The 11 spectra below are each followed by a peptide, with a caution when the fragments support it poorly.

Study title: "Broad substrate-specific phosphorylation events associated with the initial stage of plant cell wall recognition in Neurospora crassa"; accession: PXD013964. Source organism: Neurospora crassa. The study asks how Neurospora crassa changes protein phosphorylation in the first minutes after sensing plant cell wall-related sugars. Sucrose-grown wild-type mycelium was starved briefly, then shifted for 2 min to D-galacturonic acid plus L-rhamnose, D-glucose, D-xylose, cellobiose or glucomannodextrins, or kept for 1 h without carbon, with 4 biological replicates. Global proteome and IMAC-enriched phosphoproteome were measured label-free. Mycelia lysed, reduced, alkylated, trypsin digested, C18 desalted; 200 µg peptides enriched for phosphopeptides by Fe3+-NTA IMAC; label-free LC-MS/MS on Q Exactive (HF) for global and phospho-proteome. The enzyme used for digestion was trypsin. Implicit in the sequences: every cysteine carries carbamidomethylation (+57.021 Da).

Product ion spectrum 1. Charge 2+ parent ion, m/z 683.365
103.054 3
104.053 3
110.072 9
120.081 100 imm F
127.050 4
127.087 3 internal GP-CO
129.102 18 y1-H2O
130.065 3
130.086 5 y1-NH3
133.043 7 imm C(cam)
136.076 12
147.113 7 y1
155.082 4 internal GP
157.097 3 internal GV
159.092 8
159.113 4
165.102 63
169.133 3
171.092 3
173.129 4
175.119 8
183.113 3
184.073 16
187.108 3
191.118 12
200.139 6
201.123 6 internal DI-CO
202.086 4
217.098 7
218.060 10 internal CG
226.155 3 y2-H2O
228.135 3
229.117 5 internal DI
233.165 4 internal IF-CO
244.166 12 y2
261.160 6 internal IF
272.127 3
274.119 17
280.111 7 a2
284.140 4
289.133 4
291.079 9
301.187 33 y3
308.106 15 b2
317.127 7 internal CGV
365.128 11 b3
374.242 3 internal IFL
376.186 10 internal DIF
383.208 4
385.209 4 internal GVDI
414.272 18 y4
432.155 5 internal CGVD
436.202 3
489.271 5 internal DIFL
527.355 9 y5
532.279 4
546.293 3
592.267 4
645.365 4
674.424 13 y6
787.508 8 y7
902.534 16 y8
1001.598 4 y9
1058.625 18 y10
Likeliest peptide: FCGVDIFLLGPK
Reliability: very high
Other possibilities: n/a
Intensity explained: 61%
Backbone bonds with an ion: 10 of 11
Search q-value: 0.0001
Order taken from the database: F1-C2

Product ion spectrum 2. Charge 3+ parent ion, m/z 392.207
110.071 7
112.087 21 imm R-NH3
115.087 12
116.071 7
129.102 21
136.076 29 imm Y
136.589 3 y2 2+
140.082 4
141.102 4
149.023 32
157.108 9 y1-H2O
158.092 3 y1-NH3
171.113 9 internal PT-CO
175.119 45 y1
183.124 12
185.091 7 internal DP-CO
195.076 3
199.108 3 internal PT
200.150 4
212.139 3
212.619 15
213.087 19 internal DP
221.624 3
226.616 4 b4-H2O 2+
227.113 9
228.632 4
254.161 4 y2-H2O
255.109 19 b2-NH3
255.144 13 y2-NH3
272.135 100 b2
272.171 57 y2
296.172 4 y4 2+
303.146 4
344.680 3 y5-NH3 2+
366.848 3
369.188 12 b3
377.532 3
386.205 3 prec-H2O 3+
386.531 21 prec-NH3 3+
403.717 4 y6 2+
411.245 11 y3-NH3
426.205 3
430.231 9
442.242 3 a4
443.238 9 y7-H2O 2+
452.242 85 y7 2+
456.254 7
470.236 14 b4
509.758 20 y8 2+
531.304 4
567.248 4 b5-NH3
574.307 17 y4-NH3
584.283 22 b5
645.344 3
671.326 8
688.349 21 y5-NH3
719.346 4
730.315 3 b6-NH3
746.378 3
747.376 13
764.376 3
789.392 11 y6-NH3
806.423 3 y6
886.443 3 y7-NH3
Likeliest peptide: RDPTNYRPR
Reliability: very high
Other possibilities: n/a
Intensity explained: 75%
Backbone bonds with an ion: 7 of 8
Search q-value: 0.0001
Order taken from the database: Y6-R7

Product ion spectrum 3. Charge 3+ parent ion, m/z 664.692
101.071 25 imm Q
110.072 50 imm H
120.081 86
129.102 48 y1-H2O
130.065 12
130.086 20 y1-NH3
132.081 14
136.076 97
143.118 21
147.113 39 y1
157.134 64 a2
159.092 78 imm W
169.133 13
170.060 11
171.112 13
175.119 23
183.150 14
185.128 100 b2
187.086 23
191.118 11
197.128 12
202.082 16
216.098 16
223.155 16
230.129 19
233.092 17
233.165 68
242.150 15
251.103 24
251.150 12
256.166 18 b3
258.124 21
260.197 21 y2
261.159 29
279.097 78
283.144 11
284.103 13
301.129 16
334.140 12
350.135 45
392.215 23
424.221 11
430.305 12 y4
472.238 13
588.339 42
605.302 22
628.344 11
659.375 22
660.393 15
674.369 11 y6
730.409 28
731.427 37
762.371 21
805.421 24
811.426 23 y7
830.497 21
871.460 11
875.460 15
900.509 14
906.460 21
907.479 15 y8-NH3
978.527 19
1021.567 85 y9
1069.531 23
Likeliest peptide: IAAWNSSQLPIHEDGLLK
Reliability: high
Other possibilities: n/a
Intensity explained: 34%
Backbone bonds with an ion: 8 of 17
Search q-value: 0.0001
Order taken from the database: I1-A2, W4-L9, P10-I11, E13-D14, G15-L16

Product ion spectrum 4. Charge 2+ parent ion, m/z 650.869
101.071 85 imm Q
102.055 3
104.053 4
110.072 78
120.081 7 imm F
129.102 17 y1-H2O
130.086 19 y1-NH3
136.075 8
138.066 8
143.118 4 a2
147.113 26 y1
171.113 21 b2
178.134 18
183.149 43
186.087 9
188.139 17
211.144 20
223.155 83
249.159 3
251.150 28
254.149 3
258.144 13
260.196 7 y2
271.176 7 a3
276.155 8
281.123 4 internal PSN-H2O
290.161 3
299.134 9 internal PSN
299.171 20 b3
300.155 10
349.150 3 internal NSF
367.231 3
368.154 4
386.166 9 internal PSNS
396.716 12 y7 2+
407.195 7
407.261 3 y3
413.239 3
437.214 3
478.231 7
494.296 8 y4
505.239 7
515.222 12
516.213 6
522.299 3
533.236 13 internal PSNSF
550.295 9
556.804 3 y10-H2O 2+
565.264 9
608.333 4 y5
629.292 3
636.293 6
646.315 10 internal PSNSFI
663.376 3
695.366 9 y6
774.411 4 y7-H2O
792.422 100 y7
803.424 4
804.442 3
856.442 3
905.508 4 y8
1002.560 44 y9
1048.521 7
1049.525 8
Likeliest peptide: LGQPLPSNSFIK
Reliability: very high
Other possibilities: n/a
Intensity explained: 49%
Backbone bonds with an ion: 10 of 11
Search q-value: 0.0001
Order taken from the database: L1-G2

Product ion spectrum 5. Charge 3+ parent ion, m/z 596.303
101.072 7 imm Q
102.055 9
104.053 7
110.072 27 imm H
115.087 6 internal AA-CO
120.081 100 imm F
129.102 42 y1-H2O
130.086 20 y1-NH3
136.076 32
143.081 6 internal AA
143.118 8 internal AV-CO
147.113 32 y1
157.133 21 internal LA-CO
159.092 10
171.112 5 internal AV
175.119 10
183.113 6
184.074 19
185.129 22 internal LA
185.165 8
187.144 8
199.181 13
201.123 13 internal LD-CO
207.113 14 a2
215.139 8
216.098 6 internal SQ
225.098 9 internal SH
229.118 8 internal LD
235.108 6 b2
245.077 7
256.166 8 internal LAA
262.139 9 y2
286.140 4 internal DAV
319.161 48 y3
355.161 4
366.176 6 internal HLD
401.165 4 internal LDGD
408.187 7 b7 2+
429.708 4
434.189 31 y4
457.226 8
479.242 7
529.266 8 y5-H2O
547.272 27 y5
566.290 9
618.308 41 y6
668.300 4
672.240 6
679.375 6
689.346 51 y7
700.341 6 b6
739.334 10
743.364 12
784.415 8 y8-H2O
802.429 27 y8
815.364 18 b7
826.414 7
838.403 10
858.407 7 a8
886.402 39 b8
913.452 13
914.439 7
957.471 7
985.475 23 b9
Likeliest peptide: FSQSHLDAVLAALDGDK
Reliability: very high
Other possibilities: n/a
Intensity explained: 74%
Backbone bonds with an ion: 12 of 16
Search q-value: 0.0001
Order taken from the database: F1-S2, Q3-L6

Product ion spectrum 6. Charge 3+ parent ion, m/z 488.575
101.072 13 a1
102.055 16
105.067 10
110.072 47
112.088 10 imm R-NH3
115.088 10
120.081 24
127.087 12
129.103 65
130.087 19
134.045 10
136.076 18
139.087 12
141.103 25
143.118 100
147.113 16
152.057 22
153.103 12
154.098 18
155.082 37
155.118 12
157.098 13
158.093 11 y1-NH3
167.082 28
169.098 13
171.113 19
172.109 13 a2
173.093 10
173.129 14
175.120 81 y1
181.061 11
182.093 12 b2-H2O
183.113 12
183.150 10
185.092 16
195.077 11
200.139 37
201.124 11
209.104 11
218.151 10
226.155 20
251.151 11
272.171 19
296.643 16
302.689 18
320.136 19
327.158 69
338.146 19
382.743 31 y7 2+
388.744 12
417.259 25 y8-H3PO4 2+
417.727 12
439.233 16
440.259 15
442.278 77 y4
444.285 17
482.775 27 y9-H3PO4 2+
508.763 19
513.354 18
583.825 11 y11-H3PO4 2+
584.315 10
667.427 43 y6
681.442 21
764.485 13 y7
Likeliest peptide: QATTMS[Phospho]PPKPAVR
Reliability: very high
Other possibilities: n/a
Intensity explained: 26%
Backbone bonds with an ion: 4 of 12
Order taken from the database: Q1-S6, P8-K9, P10-V12

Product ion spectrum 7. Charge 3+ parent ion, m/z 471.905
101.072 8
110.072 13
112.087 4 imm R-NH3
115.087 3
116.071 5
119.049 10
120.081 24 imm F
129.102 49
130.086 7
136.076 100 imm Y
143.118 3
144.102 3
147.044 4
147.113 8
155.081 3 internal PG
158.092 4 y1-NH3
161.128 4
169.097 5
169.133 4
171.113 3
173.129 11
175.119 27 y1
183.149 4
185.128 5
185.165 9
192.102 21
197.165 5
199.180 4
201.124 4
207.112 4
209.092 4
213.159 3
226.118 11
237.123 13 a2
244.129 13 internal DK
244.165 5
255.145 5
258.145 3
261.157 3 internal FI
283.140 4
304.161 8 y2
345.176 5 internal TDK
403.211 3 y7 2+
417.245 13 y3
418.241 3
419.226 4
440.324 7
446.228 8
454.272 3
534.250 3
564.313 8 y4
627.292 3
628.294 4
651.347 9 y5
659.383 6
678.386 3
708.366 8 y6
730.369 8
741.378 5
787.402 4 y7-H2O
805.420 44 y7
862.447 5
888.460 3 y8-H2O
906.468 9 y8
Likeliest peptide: YTDKTPGSFIER
Reliability: very high
Other possibilities: n/a
Intensity explained: 51%
Backbone bonds with an ion: 8 of 11
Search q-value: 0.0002
Order taken from the database: Y1-K4

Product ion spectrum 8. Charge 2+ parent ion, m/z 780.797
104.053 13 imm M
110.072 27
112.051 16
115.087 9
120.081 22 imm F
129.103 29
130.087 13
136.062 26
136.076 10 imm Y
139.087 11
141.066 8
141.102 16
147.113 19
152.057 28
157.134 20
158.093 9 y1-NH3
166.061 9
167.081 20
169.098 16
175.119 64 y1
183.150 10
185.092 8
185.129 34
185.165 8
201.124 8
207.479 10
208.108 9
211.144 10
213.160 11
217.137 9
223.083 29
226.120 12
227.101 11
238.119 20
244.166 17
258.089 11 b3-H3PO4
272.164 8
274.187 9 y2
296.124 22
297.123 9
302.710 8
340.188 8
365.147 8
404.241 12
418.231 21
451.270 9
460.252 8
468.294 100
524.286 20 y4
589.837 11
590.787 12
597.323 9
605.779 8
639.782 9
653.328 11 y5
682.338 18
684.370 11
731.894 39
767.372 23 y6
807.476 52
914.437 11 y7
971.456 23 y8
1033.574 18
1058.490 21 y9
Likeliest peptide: MGS[Phospho]M[Oxidation]SGFNESYVR
Reliability: high
Other possibilities: n/a
Intensity explained: 22%
Backbone bonds with an ion: 8 of 12
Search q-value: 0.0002
Order taken from the database: M1-M4, S10-Y11

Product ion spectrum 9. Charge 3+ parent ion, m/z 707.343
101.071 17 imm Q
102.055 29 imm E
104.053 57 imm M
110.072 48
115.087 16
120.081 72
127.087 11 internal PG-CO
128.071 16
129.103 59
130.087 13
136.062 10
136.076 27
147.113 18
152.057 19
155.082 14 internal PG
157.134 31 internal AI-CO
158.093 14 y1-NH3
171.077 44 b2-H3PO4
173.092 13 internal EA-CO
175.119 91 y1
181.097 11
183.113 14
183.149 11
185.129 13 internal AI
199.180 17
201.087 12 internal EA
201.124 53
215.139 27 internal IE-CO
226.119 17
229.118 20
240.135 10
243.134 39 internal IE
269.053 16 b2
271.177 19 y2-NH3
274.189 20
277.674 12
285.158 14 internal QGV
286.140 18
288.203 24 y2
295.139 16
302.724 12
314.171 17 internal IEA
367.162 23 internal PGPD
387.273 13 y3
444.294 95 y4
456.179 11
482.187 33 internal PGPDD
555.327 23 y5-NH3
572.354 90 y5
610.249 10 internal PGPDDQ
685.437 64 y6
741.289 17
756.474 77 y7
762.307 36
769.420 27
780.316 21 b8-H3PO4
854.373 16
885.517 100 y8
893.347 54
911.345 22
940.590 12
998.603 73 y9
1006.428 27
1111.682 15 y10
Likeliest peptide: ST[Phospho]PGPDDQMIIEAIQGVLR
Reliability: moderate
Other possibilities: S[Phospho]TPGPDDQMIIEAIQGVLR (very low)
These differ only in where the modification sits.

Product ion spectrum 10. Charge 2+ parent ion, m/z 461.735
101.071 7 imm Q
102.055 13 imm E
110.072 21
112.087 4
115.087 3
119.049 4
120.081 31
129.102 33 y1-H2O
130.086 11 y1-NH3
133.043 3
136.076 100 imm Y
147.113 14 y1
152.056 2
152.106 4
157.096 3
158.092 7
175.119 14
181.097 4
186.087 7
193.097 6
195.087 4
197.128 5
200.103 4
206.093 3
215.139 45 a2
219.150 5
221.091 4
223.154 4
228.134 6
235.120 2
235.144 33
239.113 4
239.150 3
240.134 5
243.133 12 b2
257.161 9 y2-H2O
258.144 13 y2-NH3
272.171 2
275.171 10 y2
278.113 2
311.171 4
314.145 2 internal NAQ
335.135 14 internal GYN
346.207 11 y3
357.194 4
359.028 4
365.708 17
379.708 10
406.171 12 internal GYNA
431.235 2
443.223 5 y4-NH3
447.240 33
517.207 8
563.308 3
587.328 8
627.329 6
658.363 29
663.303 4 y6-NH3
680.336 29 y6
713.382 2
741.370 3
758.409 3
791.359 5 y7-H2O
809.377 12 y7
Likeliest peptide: LEGYNAQK
Reliability: very high
Other possibilities: n/a
Intensity explained: 52%
Backbone bonds with an ion: 5 of 7
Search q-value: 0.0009
Order taken from the database: G3-N5

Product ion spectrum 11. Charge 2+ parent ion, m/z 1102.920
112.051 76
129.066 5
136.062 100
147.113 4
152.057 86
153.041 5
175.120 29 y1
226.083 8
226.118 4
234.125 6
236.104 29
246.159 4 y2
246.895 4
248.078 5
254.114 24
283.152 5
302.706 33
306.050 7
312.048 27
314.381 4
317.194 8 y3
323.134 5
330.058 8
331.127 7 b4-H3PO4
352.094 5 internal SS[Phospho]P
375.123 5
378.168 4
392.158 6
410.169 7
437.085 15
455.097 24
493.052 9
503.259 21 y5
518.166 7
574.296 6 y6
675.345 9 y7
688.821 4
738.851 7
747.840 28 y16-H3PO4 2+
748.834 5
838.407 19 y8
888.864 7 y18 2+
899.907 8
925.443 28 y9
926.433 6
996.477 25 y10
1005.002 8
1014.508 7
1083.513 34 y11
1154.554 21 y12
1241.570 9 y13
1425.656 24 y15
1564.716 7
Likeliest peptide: SSSS[Phospho]PSS[Phospho]PSSASASYTAGEAAR
Reliability: low
Other possibilities: SS[Phospho]SSPSS[Phospho]PSSASASYTAGEAAR (very low); SSS[Phospho]SPSS[Phospho]PSSASASYTAGEAAR (very low); S[Phospho]SSSPSS[Phospho]PSSASASYTAGEAAR (very low)
These differ only in where the modification sits.